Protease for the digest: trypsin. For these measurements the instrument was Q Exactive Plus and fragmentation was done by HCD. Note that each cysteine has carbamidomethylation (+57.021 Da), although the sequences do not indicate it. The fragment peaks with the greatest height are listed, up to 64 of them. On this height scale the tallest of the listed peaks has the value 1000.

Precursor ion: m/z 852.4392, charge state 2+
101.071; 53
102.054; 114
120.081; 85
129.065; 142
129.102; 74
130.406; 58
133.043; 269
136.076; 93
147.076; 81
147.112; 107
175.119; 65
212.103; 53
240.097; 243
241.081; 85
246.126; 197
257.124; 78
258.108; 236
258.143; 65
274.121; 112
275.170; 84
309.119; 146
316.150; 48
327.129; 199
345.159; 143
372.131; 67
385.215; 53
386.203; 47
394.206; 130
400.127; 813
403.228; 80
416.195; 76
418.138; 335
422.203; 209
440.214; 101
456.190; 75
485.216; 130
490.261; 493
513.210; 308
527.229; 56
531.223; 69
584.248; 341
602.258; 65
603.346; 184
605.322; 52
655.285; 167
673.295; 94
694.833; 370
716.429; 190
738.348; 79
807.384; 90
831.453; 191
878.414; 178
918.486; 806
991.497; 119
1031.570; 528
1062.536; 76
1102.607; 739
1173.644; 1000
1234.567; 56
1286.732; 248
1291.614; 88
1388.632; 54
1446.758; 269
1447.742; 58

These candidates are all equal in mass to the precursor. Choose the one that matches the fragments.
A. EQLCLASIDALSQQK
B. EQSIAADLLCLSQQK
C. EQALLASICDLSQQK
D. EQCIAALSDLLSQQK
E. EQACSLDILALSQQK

D, i.e. EQCIAALSDLLSQQK.

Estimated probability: 99%
Annotated peaks: 1173.644 [y11], 400.127 [b3-H2O], 918.486 [y8], 1102.607 [y10], 1031.570 [y9], 490.261 [y4], 584.248 [b5-H2O], 418.138 [b3], 513.210 [b4-H2O], 133.043 [Imm-C(cam)], 1446.758 [y13], 1286.732 [y12], 240.097 [b2-H2O], 258.108 [b2], 246.126 [internal CI-CO], 831.453 [y7], 716.429 [y6], 603.346 [y5], 655.285 [b6-H2O], 345.159 [internal CIA], 102.054 [a1], 274.121 [internal CI], 147.112 [y1], 673.295 [b6], 241.081 [b2-NH3], 275.170 [y2], 403.228 [y3], 257.124 [internal QQ], 416.195 [internal CIAA], 129.102 [y1-H2O], 531.223 [b4], 258.143 [y2-NH3], 602.258 [b5], 385.215 [y3-H2O], 101.071 [Imm-Q], 316.150 [internal LSD], 386.203 [y3-NH3]